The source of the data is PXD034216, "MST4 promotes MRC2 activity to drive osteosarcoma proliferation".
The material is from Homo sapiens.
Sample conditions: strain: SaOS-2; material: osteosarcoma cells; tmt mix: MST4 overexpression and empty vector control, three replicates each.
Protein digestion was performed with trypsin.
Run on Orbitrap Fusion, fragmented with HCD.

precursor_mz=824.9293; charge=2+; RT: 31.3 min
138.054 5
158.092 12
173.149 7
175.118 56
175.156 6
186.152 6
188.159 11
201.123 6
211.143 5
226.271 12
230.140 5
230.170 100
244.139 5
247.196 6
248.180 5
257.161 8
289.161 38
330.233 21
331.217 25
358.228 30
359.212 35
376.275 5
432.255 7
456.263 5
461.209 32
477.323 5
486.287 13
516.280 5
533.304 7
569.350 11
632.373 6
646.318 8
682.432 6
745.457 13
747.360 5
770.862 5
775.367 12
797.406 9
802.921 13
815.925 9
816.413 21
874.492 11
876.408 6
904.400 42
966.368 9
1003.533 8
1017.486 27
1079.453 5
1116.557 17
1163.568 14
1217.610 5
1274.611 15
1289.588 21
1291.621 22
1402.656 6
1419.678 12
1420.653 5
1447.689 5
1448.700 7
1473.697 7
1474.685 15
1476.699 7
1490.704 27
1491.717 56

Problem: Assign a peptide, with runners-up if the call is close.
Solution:
- (tmt)-QQC(cam)EELVTGTVR (confident, 99%)

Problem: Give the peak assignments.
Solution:
  230.170 cleaved tag
  175.118 y1
  904.400 b5
  358.228 b1
  1017.486 b6
  1291.621 y11
  816.413 prec-NH3++
  330.233 a1
  1116.557 b7
  1274.611 b9
  1163.568 y10
  486.287 b2
  745.457 y7
  158.092 y1-NH3
  775.367 b4
  874.492 y8
  815.925 prec-H2O++
  257.161 y2-NH3
  1003.533 y9
  646.318 b3
  533.304 y5
  432.255 y4
  876.408 a5
  201.123 VT internal
  632.373 y6
  516.280 y5-NH3
  747.360 a4
  1217.610 b8

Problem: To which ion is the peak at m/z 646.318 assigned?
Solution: The ion at m/z 646.318 is b3, corresponding to the first 3 residues (QQC), charge 1+.

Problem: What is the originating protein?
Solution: Sorting nexin-4 (SNX4, O95219), residues 340 to 351.